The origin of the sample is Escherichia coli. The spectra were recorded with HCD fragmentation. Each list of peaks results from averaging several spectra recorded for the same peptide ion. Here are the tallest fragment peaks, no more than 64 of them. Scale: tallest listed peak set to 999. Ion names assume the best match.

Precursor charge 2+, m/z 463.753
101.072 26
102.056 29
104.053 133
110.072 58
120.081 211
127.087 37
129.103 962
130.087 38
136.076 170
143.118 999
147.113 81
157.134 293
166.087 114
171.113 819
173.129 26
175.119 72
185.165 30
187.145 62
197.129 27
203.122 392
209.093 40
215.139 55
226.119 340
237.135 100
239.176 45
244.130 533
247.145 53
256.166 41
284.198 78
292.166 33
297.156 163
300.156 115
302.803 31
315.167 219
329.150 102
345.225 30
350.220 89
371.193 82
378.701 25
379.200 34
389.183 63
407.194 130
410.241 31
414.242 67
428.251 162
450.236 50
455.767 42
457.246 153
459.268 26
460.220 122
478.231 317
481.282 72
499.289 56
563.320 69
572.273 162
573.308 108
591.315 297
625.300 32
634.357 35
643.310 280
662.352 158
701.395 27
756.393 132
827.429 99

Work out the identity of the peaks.
166.087 is y1+ | 329.150 is y2+ | 457.246 is y3+ | 572.273 is y4+ | 643.310 is y5+ | 756.393 is y6+ | 378.701 is y6++ | 827.429 is y7+ | 171.113 is b2+ | 284.198 is b3+ | 625.300 is y5-H2O+ | 143.118 is a2+ | 256.166 is internal ALA | 300.156 is internal LAD | 315.167 is internal ADK | 371.193 is internal ALAD | 407.194 is internal DKY | 428.251 is internal LADK | 478.231 is internal ADKY | 120.081 is F immonium | 136.076 is Y immonium

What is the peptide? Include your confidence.
VALADKYF [99%]